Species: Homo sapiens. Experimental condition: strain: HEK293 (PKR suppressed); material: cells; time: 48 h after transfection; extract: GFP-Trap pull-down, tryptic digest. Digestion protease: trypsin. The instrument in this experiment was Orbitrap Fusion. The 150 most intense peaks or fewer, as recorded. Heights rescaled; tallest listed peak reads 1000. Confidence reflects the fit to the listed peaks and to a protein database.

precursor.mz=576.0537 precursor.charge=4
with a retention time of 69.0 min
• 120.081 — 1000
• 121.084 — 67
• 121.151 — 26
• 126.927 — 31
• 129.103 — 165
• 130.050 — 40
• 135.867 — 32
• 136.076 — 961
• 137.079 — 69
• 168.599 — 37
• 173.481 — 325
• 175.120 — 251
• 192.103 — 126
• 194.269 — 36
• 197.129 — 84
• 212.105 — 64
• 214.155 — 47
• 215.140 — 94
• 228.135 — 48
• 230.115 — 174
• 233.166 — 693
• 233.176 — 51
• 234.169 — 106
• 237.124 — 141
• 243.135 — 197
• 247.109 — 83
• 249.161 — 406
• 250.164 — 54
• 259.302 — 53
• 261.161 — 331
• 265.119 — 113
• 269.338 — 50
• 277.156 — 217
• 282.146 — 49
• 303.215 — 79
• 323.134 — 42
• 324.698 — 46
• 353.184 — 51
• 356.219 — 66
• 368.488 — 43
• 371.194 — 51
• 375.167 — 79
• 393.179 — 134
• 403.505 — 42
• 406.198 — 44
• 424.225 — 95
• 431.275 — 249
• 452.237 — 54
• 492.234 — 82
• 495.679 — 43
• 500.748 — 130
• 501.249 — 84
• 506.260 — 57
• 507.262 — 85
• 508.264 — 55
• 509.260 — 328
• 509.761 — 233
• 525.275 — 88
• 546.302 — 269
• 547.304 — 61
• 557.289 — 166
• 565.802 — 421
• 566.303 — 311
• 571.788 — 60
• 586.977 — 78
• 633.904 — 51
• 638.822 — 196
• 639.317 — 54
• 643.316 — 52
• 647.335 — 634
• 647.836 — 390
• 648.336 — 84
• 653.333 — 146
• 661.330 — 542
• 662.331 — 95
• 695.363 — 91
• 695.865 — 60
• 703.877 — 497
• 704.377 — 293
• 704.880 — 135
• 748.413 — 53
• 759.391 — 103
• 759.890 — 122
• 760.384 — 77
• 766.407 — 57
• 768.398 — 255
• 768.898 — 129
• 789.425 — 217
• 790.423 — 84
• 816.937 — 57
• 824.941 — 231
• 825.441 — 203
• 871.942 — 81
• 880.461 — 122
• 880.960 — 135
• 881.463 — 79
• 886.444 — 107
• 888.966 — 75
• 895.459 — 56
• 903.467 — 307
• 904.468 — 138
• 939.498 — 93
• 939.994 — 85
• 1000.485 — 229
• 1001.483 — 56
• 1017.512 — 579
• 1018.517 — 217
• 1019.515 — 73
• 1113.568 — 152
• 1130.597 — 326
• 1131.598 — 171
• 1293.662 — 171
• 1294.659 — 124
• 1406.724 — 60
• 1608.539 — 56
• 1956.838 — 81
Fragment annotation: [(175.120, "y1"), (303.215, "y2"), (431.275, "y3"), (546.302, "y4"), (661.330, "y5"), (789.425, "y6"), (903.467, "y7"), (452.237, "y7 2+"), (1017.512, "y8"), (509.260, "y8 2+"), (1130.597, "y9"), (565.802, "y9 2+"), (1293.662, "y10"), (647.335, "y10 2+"), (703.877, "y11 2+"), (768.398, "y12 2+"), (824.941, "y13 2+"), (888.966, "y14 2+"), (939.498, "y15 2+"), (261.161, "b2"), (424.225, "b3"), (525.275, "b4"), (653.333, "b5"), (895.459, "b7"), (643.316, "y5-H2O"), (886.444, "y7-NH3"), (1000.485, "y8-NH3"), (500.748, "y8-NH3 2+"), (1113.568, "y9-NH3"), (557.289, "y9-NH3 2+"), (638.822, "y10-NH3 2+"), (695.363, "y11-NH3 2+"), (759.391, "y12-H2O 2+"), (759.890, "y12-NH3 2+"), (880.461, "y14-NH3 2+"), (507.262, "b4-H2O"), (748.413, "b6-H2O"), (233.166, "a2"), (212.105, "int TQ-H2O"), (215.140, "int LE-CO"), (228.135, "int LN"), (230.115, "int TQ"), (237.124, "int YT-CO"), (243.135, "int LE"), (247.109, "int YT-H2O"), (249.161, "int LY-CO"), (265.119, "int YT"), (277.156, "int LY"), (353.184, "int QLE-H2O"), (356.219, "int LEL"), (371.194, "int QLE"), (375.167, "int YTQ-H2O"), (393.179, "int YTQ"), (406.198, "int ELY"), (506.260, "int LYTQ"), (120.081, "imm F"), (136.076, "imm Y"), (121.084, "imm F iso1"), (137.079, "imm Y iso1"), (234.169, "a2 iso1"), (250.164, "int LY-CO iso1"), (501.249, "y8-NH3 2+ iso1"), (508.264, "b4-H2O iso1"), (509.761, "y8 2+ iso1"), (547.304, "y4 iso1"), (566.303, "y9 2+ iso1"), (647.836, "y10 2+ iso1"), (648.336, "y10 2+ iso2"), (662.331, "y5 iso1"), (695.865, "y11-NH3 2+ iso1"), (704.377, "y11 2+ iso1"), (704.880, "y11 2+ iso2"), (768.898, "y12 2+ iso1"), (790.423, "y6 iso1"), (825.441, "y13 2+ iso1"), (880.960, "y14-NH3 2+ iso1"), (881.463, "y14-NH3 2+ iso2"), (904.468, "y7 iso1"), (939.994, "y15 2+ iso1"), (1001.483, "y8-NH3 iso1"), (1018.517, "y8 iso1"), (1019.515, "y8 iso2"), (1131.598, "y9 iso1"), (1294.659, "y10 iso1")]
First choice: FLYTQLELYLNNKDDQKR, probability 0.99
Modified residues: none; Monoisotopic mass: 2300.1801 Da; Precursor error: +2.4 ppm; Intensity explained: 88%; Backbone bonds with an ion: 16 of 17; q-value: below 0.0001; Protein's organism: Homo sapiens; Residues the ladder does not order: F1-L2